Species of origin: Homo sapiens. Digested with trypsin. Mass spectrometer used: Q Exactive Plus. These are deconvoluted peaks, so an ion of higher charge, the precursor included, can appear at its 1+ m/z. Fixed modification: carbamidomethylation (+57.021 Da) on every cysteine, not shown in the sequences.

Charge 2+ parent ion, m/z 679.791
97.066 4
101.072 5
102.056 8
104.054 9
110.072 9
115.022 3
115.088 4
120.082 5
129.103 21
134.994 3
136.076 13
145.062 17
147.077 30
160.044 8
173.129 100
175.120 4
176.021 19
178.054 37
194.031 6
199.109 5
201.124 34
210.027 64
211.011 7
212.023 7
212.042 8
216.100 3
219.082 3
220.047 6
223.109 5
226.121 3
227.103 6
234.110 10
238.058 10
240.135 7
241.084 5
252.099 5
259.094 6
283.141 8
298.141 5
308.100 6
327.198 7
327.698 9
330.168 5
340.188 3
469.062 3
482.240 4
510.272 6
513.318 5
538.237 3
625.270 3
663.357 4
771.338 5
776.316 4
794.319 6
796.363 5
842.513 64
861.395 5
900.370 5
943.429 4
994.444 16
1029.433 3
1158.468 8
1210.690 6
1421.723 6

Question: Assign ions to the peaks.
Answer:
147.077 → y2
234.110 → y3
771.338 → y7
1029.433 → y9
1158.468 → y10
201.124 → b2
330.168 → b3
994.444 → b8
216.100 → y3-H2O
173.129 → a2
538.237 → internal KYDM
102.056 → immonium E
104.054 → immonium M
136.076 → immonium Y

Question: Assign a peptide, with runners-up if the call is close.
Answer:
- SLEEEKYDMSGA (near certain)

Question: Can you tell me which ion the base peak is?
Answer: m/z 173.129 is assigned as a2, that is, the first 2 residues (SL), charge 1+, minus CO.